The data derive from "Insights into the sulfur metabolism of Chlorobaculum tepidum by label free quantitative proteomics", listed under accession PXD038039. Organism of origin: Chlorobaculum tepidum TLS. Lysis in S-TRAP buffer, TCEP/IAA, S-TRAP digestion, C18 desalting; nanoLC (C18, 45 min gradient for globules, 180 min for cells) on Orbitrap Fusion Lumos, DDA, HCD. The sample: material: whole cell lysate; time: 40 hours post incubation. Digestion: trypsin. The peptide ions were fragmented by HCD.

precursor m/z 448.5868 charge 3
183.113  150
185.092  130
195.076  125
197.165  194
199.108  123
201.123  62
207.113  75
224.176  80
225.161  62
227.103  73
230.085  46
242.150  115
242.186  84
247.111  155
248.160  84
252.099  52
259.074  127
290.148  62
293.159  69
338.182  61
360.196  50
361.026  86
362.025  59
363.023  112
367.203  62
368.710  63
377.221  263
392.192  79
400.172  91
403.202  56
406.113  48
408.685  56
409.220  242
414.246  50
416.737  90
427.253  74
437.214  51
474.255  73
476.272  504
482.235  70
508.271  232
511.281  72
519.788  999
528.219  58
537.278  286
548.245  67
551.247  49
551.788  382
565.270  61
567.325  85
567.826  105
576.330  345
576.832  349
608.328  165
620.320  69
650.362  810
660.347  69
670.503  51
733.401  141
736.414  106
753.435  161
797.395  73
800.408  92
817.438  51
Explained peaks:
y6	817.44
y6++	409.22
y8++	508.27
y9++	551.79
y10++	608.33
b2	242.19
y6-CH4SO	753.44
y6-NH3	800.41
y6-CH4SO++	377.22
y8-CH4SO++	476.27
y9-CH4SO++	519.79
y10-CH4SO++	576.33
b2-H2O	224.18
b2-NH3	225.16
precursor-CH4SO+++	427.25
y10-CH4SO++ isotope	576.83
Candidate sequences:
* KLSPTPEM[Oxidation]IRR, probability 90%
Modifications: oxidation on M8 | Theoretical neutral mass: 1342.7391 Da | Error: -0.4 ppm | Matched intensity: 45% | Cleavages seen: 4 of 10 | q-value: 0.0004 | Protein: P840 reaction center 17 kDa protein (pscD, Q8KEP5) | Location: 59-69 | Precursor neutral mass: 1342.739 Da